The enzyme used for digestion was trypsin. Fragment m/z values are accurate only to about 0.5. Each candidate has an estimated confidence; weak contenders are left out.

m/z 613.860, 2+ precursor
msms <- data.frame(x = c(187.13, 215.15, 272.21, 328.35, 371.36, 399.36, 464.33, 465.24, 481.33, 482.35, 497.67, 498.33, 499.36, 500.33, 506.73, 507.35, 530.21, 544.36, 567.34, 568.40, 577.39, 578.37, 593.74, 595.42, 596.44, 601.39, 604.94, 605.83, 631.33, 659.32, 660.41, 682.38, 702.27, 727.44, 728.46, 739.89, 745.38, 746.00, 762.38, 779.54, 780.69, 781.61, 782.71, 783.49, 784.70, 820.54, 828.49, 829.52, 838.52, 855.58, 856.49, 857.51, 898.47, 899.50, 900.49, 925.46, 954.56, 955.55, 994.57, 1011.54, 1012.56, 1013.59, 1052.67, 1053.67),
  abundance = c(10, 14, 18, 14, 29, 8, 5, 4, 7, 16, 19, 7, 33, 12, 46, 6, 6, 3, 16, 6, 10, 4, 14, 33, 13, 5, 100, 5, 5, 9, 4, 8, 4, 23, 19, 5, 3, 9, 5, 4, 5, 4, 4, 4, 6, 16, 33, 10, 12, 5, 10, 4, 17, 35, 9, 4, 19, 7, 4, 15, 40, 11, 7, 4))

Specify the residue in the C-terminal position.
Arginine [R].

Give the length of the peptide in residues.
Its length is 11 residues.

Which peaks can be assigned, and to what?
371.36: y3 +PVR, 499.36: y4 +Q, 727.44: y6 +ID, 828.49: y7 +T, 899.50: y8 +A, 1012.56: y9 +L, 506.73: y9++, 215.15: b2 +TI, 328.35: b3 +L, 399.36: b4 +A, 728.46: b7 +TID, 856.49: b8 +Q, 1052.67: b10 +PV, 481.33: y4-H2O, 994.57: y9-H2O, 595.42: b6-H2O, 838.52: b8-H2O, 187.13: a2, 482.35: b5-H2O or y4-NH3, 604.94: precursor-H2O++, 596.44: b6-H2O iso1, 829.52: y7 iso1, 857.51: b8 iso1, 900.49: y8 iso1, 1013.59: y9 iso1, 1053.67: b10 iso1

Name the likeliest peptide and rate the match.
1) TILATIDQPVR	99%

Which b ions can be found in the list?
b2, b3, b4, b7, b8 and b10.